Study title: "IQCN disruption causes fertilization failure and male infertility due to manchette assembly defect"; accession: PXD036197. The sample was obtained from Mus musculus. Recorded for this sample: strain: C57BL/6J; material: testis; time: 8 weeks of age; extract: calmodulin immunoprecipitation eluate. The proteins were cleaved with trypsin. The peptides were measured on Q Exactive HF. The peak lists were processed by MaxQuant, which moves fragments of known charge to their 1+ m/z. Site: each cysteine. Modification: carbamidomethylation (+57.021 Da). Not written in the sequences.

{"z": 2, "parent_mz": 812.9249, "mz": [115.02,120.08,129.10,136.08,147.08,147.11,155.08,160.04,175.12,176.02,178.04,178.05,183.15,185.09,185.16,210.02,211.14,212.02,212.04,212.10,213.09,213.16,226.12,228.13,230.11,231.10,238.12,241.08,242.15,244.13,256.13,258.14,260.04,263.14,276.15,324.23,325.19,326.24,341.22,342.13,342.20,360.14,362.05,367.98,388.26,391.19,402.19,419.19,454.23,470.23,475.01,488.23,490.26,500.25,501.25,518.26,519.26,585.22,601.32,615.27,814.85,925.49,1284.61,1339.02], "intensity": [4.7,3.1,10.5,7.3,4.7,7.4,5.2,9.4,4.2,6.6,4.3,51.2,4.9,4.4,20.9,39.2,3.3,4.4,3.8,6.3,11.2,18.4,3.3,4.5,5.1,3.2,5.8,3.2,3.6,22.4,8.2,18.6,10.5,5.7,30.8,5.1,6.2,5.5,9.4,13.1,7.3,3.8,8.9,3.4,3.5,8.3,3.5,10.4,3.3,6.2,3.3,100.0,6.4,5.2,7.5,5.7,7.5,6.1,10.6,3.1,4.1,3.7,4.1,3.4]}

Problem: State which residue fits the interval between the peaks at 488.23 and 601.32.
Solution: The residue matching the gap of 113.09 is leucine or isoleucine (L/I), residue mass 113.08.

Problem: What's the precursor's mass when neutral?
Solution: Neutral mass = 2 × (m/z − 1.00728) = 1623.835 Da.

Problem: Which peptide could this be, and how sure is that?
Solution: VLQTEENPLLPDEK
Chance of being right: 99%
Alternative assignments: none in contention

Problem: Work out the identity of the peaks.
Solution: y1 (147.11); y2 (276.15); y4 (488.23); y5 (601.32); y8 (925.49); y11 (1284.61); b2 (213.16); b3 (341.22); y1-H2O (129.10); y2-H2O (258.14); y4-H2O (470.23); y9-NH3(2+) (519.26); a2 (185.16); int. PLL (324.23); int. NPL (325.19); int. PDE (342.13); int. TEE (360.14); int. ENPL (454.23)

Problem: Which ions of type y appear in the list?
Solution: y1, y2, y4, y5, y8 and y11.

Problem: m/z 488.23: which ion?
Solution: m/z 488.23, ion y4, the last 4 residues (PDEK), charge 1+.

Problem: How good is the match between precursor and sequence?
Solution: The error is -0.2 ppm, given a calculated m/z of 812.9251.

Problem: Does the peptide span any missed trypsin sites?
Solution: It has none.